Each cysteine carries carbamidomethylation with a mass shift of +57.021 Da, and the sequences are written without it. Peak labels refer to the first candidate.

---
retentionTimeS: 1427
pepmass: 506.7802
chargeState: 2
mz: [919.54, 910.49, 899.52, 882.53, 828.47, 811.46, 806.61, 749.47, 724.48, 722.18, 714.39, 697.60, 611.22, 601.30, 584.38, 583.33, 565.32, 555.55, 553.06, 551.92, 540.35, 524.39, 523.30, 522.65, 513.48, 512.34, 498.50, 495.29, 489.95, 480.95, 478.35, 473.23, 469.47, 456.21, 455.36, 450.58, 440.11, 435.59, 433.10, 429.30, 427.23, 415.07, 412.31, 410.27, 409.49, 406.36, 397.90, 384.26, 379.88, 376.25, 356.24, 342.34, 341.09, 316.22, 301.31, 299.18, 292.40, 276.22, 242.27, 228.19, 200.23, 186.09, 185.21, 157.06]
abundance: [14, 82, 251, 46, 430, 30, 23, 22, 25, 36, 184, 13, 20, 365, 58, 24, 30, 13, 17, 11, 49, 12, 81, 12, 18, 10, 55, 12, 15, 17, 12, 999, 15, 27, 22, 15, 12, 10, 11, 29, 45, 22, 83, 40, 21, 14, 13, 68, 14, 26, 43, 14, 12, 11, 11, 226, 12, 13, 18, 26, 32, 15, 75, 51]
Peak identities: b2 at 185.21; y5-H2O++ at 228.19; b3 at 299.18; y4 at 376.25; a4 at 384.26; b4 at 412.31; y5-H2O at 455.36; y5-NH3 at 456.21; y5 at 473.23; b5-NH3 at 523.30; b5-NH3 isotope at 524.39; b5 at 540.35; y6-H2O at 583.33; y6-NH3 at 584.38; y6 at 601.30; y7 at 714.39; y8-NH3 at 811.46; y8 at 828.47; y9-NH3 at 882.53; y9 at 899.52
Peptide call: IANLQPGGSR
Confidence: 99%
Other candidates: n/a
Mods: none
Chemical formula: C42H73N15O14
Calculated mass: 1011.5461 Da
Matched intensity: 76%

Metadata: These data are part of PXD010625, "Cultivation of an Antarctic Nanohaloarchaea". Sample conditions: run type: fraction series; organism: Candidatus Nanohaloarchaeum antarcticus with Halorubrum lacusprofundi (enrichment co-culture); material: cells (whole cell protein extract); extract: SDS-PAGE gel slice, in-gel trypsin digest; fraction: gel slice 52-95 kDa. Protease used: trypsin. Measured on Orbitrap Fusion Lumos. Fragments were measured at unit resolution, so match them within 0.5 m/z.